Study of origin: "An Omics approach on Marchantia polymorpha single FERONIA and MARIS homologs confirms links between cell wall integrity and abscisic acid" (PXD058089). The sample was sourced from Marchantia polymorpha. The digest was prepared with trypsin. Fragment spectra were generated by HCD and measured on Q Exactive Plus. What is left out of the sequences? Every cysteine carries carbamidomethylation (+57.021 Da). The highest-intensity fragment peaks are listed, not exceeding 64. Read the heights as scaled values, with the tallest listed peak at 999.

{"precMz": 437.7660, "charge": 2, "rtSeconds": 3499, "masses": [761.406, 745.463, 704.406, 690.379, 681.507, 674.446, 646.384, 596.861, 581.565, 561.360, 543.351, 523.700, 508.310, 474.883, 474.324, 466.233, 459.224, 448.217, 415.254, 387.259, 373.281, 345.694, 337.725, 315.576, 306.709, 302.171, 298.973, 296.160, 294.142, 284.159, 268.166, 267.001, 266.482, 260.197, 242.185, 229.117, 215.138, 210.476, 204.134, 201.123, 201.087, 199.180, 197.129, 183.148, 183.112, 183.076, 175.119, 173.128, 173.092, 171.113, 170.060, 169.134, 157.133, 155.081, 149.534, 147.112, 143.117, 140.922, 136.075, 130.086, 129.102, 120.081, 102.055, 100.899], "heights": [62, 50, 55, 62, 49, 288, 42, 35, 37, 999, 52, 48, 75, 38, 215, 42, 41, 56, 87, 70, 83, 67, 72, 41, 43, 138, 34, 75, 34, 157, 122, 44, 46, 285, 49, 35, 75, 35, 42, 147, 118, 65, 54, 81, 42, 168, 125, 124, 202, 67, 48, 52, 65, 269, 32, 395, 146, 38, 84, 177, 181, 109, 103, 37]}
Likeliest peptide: EAISTLLK
ID confidence: 99%
Modifications: none
Calculated monoisotopic mass: 873.5171 Da
Precursor mass error: +0.4 ppm
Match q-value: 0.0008
Neutral mass: 873.517 Da
Residues whose order the peaks leave open: E1-A2
Explained peaks: 561.360 is y5+, 147.112 is y1+, 674.446 is y6+, 260.197 is y2+, 474.324 is y4+, 173.092 is a2+, 129.102 is y1-H2O+, 130.086 is y1-NH3+, 183.076 is b2-H2O+, 284.159 is internal IST-H2O, 201.123 is internal IS, 302.171 is internal IST, 173.128 is internal IS-CO, 201.087 is b2+, 102.055 is a1+, 415.254 is internal ISTL, 373.281 is y3+, 215.138 is internal TL, 296.160 is b3-H2O+, 337.725 is y6++, 197.129 is internal TL-H2O, 543.351 is y5-H2O+, 242.185 is y2-H2O+, 183.112 is internal IS-H2O